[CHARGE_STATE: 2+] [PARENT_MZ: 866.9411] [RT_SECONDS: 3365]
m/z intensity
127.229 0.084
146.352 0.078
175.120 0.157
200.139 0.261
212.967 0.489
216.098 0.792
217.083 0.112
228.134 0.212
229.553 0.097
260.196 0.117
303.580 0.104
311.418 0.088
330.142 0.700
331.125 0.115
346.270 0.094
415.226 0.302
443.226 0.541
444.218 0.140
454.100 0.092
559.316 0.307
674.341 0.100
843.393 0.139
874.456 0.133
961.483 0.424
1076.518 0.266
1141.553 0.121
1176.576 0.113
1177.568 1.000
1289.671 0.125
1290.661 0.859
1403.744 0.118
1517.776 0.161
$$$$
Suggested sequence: SQNIITDSSLN[Deamidated]AEAIR (very strong)
Modifications: deamidation on N11; Formula: C71H121N21O29; Calculated monoisotopic mass: 1731.8639 Da; Error: +2.2 ppm; Matched intensity: 76%; Bond coverage: 10 of 15; Source protein: Spectrin beta chain (SPTBN1, A0A3Q1MXU7); Organism: Bos taurus; Precursor neutral mass: 1731.868 Da
Fragment annotation: 175.120 y1, 200.139 internal NI-CO, 216.098 b2, 217.083 internal TD, 228.134 internal NI, 330.142 b3, 415.226 a4, 443.226 b4, 559.316 y5, 674.341 y6, 874.456 y8, 961.483 y9, 1076.518 y10, 1177.568 y11, 1290.661 y12, 1403.744 y13, 1517.776 y14

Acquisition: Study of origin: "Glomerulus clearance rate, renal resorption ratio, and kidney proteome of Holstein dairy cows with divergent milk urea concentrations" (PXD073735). Derived from Bos taurus. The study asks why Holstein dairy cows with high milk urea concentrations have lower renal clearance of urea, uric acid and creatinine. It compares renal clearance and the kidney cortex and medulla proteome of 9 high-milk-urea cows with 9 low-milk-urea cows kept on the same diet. Experimental condition: strain: German Holstein; material: kidney cortex and medulla; medium: total mixed ration, 15% crude protein. Protein digestion was performed with trypsin. Instrument = Q Exactive HF.